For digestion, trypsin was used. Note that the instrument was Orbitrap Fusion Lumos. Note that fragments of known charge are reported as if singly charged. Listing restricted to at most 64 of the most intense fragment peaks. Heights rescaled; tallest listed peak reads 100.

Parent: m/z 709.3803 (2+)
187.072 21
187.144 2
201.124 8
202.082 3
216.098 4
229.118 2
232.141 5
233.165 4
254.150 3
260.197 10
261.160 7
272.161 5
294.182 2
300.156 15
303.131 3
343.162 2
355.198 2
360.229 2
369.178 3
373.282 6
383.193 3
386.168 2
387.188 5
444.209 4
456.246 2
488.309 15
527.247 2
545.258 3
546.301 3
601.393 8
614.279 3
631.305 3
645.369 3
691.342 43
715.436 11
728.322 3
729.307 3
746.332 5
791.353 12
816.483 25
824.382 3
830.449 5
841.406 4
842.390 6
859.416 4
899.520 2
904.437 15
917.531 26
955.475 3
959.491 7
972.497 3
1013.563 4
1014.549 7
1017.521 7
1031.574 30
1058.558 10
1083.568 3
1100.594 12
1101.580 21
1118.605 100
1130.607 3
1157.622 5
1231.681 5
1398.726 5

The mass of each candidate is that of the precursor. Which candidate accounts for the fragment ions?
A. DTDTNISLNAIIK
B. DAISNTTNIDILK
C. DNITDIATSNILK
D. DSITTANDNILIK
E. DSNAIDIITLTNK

B, namely DAISNTTNIDILK. Ion matches (b and y): 2 for A, 13 for B, 4 for C, 3 for D and 3 for E.

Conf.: 0.99
Labelled peaks:
260.197  y2
373.282  y3
488.309  y4
601.393  y5
715.436  y6
816.483  y7
917.531  y8
1031.574  y9
1118.605  y10
1231.681  y11
187.072  b2
300.156  b3
387.188  b4
899.520  y8-H2O
1013.563  y9-H2O
1014.549  y9-NH3
1100.594  y10-H2O
1101.580  y10-NH3
369.178  b4-H2O
272.161  a3
201.124  internal IS
202.082  internal SN
216.098  internal NT
229.118  internal ID
303.131  internal SNT
343.162  internal NID
444.209  internal TNID
456.246  internal NIDI